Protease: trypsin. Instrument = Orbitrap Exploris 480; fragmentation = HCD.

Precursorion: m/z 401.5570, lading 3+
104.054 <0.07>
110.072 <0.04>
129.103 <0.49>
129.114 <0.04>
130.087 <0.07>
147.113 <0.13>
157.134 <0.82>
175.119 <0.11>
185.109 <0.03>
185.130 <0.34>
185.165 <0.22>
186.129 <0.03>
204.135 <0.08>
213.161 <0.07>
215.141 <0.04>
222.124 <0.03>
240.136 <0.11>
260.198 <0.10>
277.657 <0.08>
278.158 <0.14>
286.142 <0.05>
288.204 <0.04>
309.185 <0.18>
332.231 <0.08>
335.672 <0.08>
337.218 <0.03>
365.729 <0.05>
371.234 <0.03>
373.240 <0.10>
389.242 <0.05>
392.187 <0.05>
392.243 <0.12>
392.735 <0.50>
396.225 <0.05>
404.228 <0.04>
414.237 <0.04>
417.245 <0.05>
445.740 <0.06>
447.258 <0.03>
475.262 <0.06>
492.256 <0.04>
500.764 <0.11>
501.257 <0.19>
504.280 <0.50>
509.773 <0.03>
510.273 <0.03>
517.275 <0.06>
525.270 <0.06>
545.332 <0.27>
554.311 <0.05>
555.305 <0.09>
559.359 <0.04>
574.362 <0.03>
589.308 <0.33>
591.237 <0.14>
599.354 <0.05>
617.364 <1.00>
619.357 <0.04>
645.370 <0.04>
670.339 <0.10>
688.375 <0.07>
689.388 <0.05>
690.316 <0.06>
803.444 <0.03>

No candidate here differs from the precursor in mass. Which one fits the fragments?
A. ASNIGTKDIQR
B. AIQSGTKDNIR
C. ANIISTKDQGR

Result: B, AIQSGTKDNIR.

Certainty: 0.99
Labelled peaks: 157.134 (a2), 185.130 (b2), 501.257 (y9-NH3++), 500.764 (y9-H2O++), 175.119 (y1), 517.275 (y4), 445.740 (y8++), 645.370 (y5), 288.204 (y2), 129.114 (immonium R), 510.273 (y9++ isotope), 509.773 (y9++), 803.444 (y7)